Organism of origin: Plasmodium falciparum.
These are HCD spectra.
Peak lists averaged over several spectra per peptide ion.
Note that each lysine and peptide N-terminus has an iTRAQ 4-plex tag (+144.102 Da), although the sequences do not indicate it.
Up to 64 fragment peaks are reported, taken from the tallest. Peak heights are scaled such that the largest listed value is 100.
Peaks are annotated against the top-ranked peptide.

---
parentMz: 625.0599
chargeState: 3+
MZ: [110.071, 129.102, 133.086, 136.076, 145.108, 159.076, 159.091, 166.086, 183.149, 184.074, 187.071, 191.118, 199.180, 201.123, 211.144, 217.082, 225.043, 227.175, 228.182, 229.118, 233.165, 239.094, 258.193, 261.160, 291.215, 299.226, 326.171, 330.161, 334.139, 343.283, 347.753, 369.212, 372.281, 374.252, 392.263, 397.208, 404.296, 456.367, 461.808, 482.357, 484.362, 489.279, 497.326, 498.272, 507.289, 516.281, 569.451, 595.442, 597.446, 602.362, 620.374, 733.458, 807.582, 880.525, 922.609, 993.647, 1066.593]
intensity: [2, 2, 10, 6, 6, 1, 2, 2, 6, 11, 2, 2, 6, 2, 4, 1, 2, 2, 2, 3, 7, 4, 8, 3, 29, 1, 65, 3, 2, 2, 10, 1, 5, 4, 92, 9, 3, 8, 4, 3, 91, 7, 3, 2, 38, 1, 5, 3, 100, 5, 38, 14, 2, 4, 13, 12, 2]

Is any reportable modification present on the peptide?
No, nothing to report.

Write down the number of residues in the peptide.
It has 14 residues.

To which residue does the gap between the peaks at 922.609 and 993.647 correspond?
A difference of 71.038 is observed; it matches alanine (A), residue mass 71.037.

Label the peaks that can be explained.
y1 +K	291.215
y2 +T	392.263
y3 +D	507.289
y4 +L	620.374
y5 +L	733.458
y6 +F	880.525
y8 +DA	1066.593
b1 +L	258.193
b3 +II	484.362
b4 +I	597.446
b6 +PL	807.582
b7 +D	922.609
b8 +A	993.647
y2-H2O	374.252
y3-H2O	489.279
y4-H2O	602.362
a2	343.283
a3	456.367
a4	569.451
int. DA-CO	159.076
int. IP-CO	183.149
int. DA	187.071
int. II-CO	199.180
int. LD-CO	201.123
int. IP	211.144
int. DT	217.082
int. II	227.175
int. LD	229.118
int. FL-CO	233.165
int. FL	261.160
int. PLD	326.171
int. LDT	330.161
int. DAF	334.139
int. PLDA	397.208
intact tag	145.108

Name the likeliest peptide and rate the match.
LIIIPLDAFLLDTK (confident, 99%)

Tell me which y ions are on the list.
y1, y2, y3, y4, y5, y6 and y8.

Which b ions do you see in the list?
b1, b3, b4, b6, b7 and b8.

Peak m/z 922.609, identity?
It is b7 at m/z 922.609: the first 7 residues (LIIIPLD), charge 1+.